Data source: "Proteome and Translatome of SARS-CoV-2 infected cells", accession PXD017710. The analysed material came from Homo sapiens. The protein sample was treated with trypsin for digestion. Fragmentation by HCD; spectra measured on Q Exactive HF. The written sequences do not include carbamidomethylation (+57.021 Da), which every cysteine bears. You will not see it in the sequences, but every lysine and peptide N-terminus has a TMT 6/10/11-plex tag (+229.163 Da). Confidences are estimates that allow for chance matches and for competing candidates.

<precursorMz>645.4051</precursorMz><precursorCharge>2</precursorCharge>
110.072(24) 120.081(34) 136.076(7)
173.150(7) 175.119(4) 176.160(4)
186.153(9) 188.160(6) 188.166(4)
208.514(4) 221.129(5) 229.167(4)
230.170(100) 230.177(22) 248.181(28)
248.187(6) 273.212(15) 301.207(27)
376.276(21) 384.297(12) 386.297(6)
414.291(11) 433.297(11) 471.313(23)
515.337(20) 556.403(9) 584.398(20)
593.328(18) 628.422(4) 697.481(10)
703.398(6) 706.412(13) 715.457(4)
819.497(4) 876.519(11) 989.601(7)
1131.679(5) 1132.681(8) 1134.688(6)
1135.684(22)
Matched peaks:
mz,ion
376.276,y1
433.297,y2
593.328,y3
706.412,y4
819.497,y5
876.519,y6
989.601,y7
301.207,b1
414.291,b2
471.313,b3
584.398,b4
697.481,b5
273.212,a1
386.297,a2
556.403,a4
230.170,whole tag
Candidate: ALGLLCGK
Match confidence: 0.99
Also possible: none found
PTMs: only the fixed ones
Calculated monoisotopic mass: 1288.7943 Da
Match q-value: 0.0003
Protein match: NPC intracellular cholesterol transporter 1 (NPC1, O15118)